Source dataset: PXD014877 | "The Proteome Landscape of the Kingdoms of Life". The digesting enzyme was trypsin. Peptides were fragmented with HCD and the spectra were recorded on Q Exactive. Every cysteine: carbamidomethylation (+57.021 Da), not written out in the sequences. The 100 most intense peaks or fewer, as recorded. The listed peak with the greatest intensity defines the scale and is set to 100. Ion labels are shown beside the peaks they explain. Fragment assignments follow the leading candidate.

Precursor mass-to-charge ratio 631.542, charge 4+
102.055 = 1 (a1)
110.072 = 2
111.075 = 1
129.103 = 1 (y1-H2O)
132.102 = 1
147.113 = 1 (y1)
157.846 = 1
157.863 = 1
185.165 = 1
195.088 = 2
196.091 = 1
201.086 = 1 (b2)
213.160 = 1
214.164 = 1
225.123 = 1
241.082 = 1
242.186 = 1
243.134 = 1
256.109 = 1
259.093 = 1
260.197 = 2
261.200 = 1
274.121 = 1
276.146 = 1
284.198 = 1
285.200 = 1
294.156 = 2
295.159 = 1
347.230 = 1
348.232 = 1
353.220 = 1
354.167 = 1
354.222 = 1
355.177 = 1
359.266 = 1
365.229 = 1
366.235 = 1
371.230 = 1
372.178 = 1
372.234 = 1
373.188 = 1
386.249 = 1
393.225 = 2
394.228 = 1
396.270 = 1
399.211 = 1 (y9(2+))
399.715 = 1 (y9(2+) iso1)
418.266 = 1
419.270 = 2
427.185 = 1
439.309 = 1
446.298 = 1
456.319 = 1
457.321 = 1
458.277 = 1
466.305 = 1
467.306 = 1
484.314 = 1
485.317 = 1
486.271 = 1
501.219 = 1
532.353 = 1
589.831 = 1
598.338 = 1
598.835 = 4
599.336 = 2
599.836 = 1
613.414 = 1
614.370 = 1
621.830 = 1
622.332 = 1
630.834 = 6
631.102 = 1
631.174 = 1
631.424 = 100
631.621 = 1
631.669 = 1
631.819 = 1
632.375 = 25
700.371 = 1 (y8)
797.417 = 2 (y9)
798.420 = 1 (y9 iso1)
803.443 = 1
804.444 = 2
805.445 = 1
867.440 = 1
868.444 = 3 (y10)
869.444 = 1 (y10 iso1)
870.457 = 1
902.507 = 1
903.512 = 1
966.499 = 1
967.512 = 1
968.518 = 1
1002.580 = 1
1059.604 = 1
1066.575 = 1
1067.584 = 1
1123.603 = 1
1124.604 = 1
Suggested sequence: EAAAPEAEAETEAGEQAAPGPEAAGAK
Conf.: about even, 60%
Alternatives: none in contention